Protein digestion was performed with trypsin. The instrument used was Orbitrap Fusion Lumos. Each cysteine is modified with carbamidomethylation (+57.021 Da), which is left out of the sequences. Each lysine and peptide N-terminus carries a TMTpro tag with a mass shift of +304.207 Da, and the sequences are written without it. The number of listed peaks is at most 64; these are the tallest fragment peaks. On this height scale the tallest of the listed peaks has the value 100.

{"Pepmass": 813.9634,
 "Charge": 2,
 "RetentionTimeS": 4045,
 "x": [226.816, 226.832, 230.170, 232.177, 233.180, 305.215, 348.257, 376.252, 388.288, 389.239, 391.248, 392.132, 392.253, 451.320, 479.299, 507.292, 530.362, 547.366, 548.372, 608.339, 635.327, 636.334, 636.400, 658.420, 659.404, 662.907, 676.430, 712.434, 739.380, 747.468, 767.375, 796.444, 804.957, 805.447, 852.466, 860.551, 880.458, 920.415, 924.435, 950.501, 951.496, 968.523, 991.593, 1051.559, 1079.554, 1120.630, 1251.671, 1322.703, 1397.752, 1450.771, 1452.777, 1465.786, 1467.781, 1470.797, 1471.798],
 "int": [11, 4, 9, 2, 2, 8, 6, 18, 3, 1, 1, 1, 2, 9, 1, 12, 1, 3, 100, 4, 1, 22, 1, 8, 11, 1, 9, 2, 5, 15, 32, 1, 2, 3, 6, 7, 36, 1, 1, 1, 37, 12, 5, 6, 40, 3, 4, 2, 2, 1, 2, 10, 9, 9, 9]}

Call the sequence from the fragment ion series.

The precursor, m/z 813.9634 with charge state 2+, has neutral mass 1625.912 Da.

From the C-terminus, the y series, with water plus one proton (19.018) as its origin:
y1 451.320: +432.302 = K(+304.21)
y2 548.372: +97.052 = P
y3 676.430: +128.058 = Q
y4 747.468: +71.038 = A
y5 860.551: +113.083 = L/I
y6 991.593: +131.042 = M
y7 1120.630: +129.037 = E
y8 1251.671: +131.041 = M
Final y -> MH+: 375.25 = A with the terminal +304.21

b series, read from the N-terminus, beginning at a proton (1.007):
b1 376.252: +375.245 = A with the terminal +304.21
b2 507.292: +131.040 = M
b3 636.334: +129.042 = E
b4 767.375: +131.041 = M
b5 880.458: +113.083 = L/I
b6 951.496: +71.038 = A
b7 1079.554: +128.058 = Q
From the last b ion to the whole peptide (MH+, less water): 529.35 = tentatively K(+304.21) + P, order unknown

We match the spectrum to AMEMLAQPK, calculated mass 1625.913 Da. The mass differences alone cannot distinguish L from I.

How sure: 99%
Labelled peaks: y2 at 548.372 | b7 at 1079.554 | b6 at 951.496 | b5 at 880.458 | b4 at 767.375 | b3 at 636.334 | b1 at 376.252 | y4 at 747.468 | b2 at 507.292 | y3-NH3 at 659.404 | y1 at 451.320 | y3 at 676.430 | tag ion at 305.215 | y3-H2O at 658.420 | y5 at 860.551 | a7 at 1051.559 | a1 at 348.257 | a5 at 852.466 | y6 at 991.593 | a4 at 739.380 | y8 at 1251.671 | a3 at 608.339 | precursor-NH3^2+ at 805.447 | y7 at 1120.630 | precursor-H2O^2+ at 804.957 | a2 at 479.299 | internal MEM at 392.132 | y2-H2O at 530.362